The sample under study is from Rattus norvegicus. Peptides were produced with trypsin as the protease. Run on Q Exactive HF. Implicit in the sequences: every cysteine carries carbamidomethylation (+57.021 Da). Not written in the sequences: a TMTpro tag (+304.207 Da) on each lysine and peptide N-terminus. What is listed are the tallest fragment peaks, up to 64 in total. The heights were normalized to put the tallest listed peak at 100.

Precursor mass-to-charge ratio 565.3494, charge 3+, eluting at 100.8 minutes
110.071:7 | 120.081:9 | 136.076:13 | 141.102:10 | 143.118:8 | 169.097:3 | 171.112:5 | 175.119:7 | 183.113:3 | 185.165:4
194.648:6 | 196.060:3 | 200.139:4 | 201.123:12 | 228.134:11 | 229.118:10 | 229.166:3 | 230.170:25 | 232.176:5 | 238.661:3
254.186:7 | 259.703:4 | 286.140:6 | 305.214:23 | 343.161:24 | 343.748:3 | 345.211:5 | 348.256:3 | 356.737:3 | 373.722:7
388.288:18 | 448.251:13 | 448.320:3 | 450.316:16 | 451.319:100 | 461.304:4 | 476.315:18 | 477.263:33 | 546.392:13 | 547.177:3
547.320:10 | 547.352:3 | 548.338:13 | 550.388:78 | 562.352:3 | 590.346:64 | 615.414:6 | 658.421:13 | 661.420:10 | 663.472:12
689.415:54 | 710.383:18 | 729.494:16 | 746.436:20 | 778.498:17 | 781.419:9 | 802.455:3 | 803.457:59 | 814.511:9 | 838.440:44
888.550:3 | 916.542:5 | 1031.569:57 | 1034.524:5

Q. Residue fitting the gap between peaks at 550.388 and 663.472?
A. The peaks are 113.084 apart, matching leucine or isoleucine (L/I) with residue mass 113.084.

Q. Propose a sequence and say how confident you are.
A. GDLVGGLDIVK (high)

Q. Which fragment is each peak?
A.
  451.32 y(1)
  550.39 y(2)
  663.47 y(3)
  778.50 y(4)
  477.26 b(2)
  590.35 b(3)
  689.42 b(4)
  746.44 b(5)
  803.46 b(6)
  916.54 b(7)
  1031.57 b(8)
  562.35 a(3)
  661.42 a(4)
  888.55 a(7)
  143.12 GL-CO internal
  171.11 GL internal
  201.12 DL-CO internal
  228.13 GGL internal
  229.12 DL internal
  286.14 GLD internal
  343.16 GGLD internal
  305.21 whole tag

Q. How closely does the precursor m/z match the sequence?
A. Theoretical m/z = 565.3496, thus error = -0.4 ppm.

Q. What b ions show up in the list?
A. b2, b3, b4, b5, b6, b7 and b8.

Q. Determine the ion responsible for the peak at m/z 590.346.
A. m/z 590.346 = b(3); the first 3 residues (GDL), charge 1+.